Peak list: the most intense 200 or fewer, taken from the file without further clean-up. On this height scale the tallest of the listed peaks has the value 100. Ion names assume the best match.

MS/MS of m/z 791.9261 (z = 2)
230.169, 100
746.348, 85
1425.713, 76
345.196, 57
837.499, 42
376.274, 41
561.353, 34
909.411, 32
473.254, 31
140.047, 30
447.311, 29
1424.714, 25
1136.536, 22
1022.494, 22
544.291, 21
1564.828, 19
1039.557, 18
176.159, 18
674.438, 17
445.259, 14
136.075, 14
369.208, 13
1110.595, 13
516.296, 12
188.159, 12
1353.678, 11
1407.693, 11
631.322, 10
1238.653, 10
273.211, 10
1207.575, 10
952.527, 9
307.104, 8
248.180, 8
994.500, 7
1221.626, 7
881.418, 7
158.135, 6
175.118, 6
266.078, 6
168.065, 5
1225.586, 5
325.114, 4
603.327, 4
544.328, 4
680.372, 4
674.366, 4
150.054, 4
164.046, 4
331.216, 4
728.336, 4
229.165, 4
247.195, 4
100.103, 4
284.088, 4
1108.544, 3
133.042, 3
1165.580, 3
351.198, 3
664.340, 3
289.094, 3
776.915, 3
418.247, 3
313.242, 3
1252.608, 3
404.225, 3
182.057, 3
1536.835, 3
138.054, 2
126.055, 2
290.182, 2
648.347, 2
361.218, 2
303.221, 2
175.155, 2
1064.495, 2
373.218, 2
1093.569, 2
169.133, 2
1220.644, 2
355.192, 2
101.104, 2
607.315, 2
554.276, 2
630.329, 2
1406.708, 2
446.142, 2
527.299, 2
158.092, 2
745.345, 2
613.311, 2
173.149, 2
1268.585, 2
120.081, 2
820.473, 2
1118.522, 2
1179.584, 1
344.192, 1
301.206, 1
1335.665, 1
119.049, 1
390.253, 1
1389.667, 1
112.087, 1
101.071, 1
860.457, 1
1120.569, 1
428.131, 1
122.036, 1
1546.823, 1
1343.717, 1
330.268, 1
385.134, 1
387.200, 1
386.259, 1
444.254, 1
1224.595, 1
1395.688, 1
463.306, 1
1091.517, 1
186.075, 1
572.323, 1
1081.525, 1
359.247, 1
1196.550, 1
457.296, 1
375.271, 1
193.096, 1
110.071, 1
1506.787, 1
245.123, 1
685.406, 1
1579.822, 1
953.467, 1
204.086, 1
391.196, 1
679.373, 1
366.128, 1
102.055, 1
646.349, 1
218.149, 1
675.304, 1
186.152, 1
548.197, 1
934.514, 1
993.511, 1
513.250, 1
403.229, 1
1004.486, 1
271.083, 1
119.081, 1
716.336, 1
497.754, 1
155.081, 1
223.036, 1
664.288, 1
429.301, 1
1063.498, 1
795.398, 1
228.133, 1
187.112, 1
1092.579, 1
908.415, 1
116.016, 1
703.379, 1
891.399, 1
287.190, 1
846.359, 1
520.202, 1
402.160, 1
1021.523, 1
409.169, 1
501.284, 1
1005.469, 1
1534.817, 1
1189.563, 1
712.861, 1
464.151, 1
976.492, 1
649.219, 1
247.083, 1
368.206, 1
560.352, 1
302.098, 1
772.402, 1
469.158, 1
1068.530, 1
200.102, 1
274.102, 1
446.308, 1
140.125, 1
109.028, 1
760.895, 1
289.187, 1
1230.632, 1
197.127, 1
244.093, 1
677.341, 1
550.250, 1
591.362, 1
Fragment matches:
y1: 376.27
y2: 447.31
y3: 561.35
y4: 674.44
y5: 837.50
y6: 952.53
y7: 1039.56
y8: 1110.60
y9: 1238.65
b1: 345.20
b2: 473.25
b3: 544.29
b4: 631.32
b5: 746.35
b6: 909.41
b7: 1022.49
b8: 1136.54
b9: 1207.58
y1-NH3: 359.25
y2-H2O: 429.30
y3-NH3: 544.33
y5-NH3: 820.47
y6-H2O: 934.51
y8-H2O: 1092.58
y8-NH3: 1093.57
y9-H2O: 1220.64
y9-NH3: 1221.63
b4-H2O: 613.31
b5-H2O: 728.34
b6-H2O: 891.40
b7-H2O: 1004.49
b7-NH3: 1005.47
b8-H2O: 1118.52
b9-H2O: 1189.56
a2: 445.26
a3: 516.30
a4: 603.33
a6: 881.42
a7: 994.50
a8: 1108.54
a9: 1179.58
int(QA): 200.10
int(LN): 228.13
int(ASD): 274.10
int(SDY): 366.13
int(YLN): 391.20
int(QASD): 402.16
Q immonium: 101.07
Y immonium: 136.08
cleaved tag: 230.17
Peptide call: [TMT6plex]-DQASDYLNAK[TMT6plex] (prob. 0.99)
Mods: a TMT 6/10/11-plex tag on the N-terminus and a TMT 6/10/11-plex tag on K10; Monoisotopic mass: 1581.8404 Da; Mass error: -1.8 ppm; Order not fixed by the main ion series: none

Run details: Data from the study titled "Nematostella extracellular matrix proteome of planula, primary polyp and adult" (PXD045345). The sample analysed here came from Nematostella vectensis. Conditions of this sample: material: decellularized mesoglea (extracellular matrix). enzyme=trypsin. Source instrument: Q Exactive.